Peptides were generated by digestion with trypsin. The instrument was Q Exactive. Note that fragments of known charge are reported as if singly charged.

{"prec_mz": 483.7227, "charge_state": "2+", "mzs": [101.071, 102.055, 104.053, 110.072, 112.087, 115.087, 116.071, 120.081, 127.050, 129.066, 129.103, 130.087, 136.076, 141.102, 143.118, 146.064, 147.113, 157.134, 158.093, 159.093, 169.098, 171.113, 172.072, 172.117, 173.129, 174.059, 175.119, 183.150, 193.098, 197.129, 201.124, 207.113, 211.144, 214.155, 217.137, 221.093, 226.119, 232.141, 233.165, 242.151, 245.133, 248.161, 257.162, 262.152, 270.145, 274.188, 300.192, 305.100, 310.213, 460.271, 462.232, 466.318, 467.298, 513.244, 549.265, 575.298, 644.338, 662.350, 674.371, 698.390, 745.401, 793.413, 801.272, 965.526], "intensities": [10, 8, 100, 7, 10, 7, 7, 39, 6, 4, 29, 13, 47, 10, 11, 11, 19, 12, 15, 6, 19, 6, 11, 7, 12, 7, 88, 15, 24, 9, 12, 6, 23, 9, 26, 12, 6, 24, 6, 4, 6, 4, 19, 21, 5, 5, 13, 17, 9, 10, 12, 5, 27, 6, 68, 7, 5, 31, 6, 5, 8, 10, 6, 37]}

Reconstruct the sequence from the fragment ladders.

Precursor at m/z 483.7227 and 2+, hence neutral mass 965.431 Da.

y series read C-terminus first; origin at water plus a proton (19.018):
y1 175.119: +156.101 = R
y2 232.141: +57.022 = G
y4 462.232: +230.091 = a gap that fits E + T, or M + V (order open)
y5 549.265: +87.033 = S
y6 662.350: +113.085 = L/I
End of the y ladder to MH+: 304.09 = an unresolved gap

From the N-terminus, the b series, with one proton (1.007) as its origin:
b1 174.059: +173.052 = M with the terminal +42.01
b2 305.100: +131.041 = M

So far the sequence reads [+42.0106]-MMLS<gap 230.091>GR, with masses in place of the unread parts. L stands for leucine or isoleucine, which have the same mass.

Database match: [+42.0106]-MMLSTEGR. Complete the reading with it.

Gap 230.091 -> TE (230.090)
Peptide mass: 965.431 Da (calculated).

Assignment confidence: 0.99
What each peak is: 102.06 imm(E), 104.05 imm(M), 112.09 imm(R-NH3), 146.06 a(1), 158.09 y(1)-NH3, 174.06 b(1), 175.12 y(1), 232.14 y(2), 305.10 b(2), 462.23 y(4), 549.27 y(5), 644.34 y(6)-H2O, 662.35 y(6)